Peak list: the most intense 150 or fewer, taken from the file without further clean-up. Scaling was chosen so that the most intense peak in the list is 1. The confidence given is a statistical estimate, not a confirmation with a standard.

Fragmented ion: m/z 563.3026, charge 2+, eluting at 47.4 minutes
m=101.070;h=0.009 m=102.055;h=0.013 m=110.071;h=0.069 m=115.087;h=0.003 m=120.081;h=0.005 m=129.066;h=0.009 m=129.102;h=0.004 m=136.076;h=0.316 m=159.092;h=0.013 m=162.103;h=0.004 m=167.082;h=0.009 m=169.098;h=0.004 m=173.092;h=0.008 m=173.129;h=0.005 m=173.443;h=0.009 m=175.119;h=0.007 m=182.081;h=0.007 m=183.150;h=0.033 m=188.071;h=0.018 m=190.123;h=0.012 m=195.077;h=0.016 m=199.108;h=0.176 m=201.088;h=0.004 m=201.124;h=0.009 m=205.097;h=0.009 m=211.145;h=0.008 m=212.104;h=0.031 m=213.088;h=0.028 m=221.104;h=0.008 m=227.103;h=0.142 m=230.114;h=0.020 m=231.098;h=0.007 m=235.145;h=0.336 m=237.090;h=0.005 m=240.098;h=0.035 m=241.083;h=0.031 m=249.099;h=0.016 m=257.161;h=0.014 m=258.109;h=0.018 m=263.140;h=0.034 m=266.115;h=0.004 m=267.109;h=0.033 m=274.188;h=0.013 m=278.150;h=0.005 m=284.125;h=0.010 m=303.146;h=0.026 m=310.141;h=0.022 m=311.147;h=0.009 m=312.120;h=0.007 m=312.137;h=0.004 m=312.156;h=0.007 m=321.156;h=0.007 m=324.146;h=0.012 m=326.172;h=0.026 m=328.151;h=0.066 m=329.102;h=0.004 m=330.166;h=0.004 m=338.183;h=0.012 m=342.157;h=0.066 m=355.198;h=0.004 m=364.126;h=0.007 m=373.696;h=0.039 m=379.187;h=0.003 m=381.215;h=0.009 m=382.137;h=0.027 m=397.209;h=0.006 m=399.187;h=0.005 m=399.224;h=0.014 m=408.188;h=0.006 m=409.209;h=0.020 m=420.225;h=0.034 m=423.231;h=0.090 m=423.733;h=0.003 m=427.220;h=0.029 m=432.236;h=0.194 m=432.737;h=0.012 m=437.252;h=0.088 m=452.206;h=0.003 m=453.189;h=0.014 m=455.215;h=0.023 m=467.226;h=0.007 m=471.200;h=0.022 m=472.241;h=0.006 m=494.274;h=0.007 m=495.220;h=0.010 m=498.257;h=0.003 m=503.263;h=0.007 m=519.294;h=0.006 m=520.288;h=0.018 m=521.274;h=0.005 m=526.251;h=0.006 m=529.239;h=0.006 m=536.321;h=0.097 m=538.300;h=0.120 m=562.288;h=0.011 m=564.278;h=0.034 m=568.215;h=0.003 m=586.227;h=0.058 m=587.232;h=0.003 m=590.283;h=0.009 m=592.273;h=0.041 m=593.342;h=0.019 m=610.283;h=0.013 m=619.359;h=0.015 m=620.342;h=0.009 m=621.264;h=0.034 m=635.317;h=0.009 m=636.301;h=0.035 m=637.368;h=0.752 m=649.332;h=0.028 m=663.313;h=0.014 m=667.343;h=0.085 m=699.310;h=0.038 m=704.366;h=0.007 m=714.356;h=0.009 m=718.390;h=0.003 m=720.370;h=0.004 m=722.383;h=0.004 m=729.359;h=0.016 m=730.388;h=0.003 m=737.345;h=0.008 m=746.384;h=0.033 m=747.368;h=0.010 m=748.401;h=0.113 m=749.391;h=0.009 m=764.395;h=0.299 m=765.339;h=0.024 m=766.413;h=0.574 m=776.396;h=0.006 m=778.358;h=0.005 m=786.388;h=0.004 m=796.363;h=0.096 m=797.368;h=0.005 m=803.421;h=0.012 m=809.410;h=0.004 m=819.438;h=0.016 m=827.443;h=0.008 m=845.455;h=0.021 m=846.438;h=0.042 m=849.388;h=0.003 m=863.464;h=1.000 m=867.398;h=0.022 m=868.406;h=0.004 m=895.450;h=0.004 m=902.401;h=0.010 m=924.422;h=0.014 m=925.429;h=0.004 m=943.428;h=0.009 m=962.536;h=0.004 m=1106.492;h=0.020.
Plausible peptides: {"YVPETVYRV": "99%"}
Modified residues: none | Elemental formula: C53H80N12O15 | Share of listed intensity explained: 68% | Residues whose order the peaks leave open: R8-V9
Annotated peaks: 102.06 = Imm-E, 136.08 = Imm-Y, 173.13 = internal TV-CO, 199.11 = internal PE-CO, 201.12 = internal TV, 213.09 = internal ET-H2O, 227.10 = internal PE, 231.10 = internal ET, 235.15 = a2, 257.16 = y2-NH3, 263.14 = b2, 274.19 = y2, 310.14 = internal PET-H2O, 311.15 = internal PET-H2O M+1, 312.16 = internal ETV-H2O, 326.17 = internal VPE, 328.15 = internal PET, 330.17 = internal ETV, 420.23 = y3-NH3, 423.23 = y7-H2O++, 423.73 = y7-H2O++ M+1, 427.22 = internal VPET, 432.24 = y7++, 432.74 = y7++ M+1, 437.25 = y3, 519.29 = y4-NH3, 520.29 = internal TVYR, 536.32 = y4, 562.29 = a5, 590.28 = b5, 619.36 = y5-H2O, 620.34 = y5-NH3, 637.37 = y5, 746.38 = internal PETVYR, 748.40 = y6-H2O, 749.39 = y6-NH3, 766.41 = y6, 845.46 = y7-H2O, 846.44 = y7-NH3, 863.46 = y7, 962.54 = y8
Looks chimeric with: QEAPIDEHW, charge 2, m/z 562.76; its peaks: 205.10 = y1, 258.11 = b2, 342.16 = y2, 471.20 = y3, 586.23 = y4, 699.31 = y5, 796.36 = y6, 867.40 = y7

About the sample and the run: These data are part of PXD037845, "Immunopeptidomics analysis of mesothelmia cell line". The sample was sourced from Homo sapiens. No digest: the peptides were measured without adding a protease. Acquisition was done on Orbitrap Fusion.